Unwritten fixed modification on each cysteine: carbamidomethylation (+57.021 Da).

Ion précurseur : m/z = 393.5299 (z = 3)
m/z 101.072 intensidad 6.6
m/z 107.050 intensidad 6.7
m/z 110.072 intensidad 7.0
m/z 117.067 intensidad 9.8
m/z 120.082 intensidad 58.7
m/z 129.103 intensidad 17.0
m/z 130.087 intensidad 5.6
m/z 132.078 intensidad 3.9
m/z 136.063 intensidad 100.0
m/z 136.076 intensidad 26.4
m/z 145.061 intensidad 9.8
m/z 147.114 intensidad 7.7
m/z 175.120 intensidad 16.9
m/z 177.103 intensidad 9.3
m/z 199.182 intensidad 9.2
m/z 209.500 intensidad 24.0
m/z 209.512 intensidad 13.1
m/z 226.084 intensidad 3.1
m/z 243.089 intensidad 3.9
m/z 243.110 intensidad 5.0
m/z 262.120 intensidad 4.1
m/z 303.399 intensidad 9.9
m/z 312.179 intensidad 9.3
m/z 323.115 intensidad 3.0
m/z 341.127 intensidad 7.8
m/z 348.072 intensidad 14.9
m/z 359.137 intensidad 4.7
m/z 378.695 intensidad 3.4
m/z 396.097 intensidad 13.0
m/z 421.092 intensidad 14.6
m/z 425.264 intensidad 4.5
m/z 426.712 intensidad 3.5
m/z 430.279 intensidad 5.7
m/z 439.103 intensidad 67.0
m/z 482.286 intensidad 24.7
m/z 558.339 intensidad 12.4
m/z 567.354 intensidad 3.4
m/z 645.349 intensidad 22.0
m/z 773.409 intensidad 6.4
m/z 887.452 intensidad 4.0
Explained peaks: 175.120 = y(1) | 312.179 = y(2) | 425.264 = y(3) | 482.286 = y(4) | 645.349 = y(5) | 773.409 = y(6) | 887.452 = y(7) | 145.061 = b(2) | 378.695 = y(6)-NH3++ | 117.067 = a(2) | 101.072 = imm Q | 110.072 = imm H | 120.082 = imm F | 136.076 = imm Y
Match: SGFNQYGLHR
Estimated confidence: near certain, 99%
Mods: none
Formula: C52H75N17O15
Intensity explained: 36%
Bonds covered: 8 of 9
Protein: Cytochrome b-c1 complex subunit 7 (UQCR-14, Q9VXI6)
Taxon: Drosophila melanogaster
Precursor neutral mass: 1177.568 Da
Order taken from the database: S1-G2

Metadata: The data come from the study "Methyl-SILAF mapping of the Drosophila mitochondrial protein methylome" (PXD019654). This sample is of Drosophila melanogaster origin. The protease used was trypsin. The fragments were produced by HCD.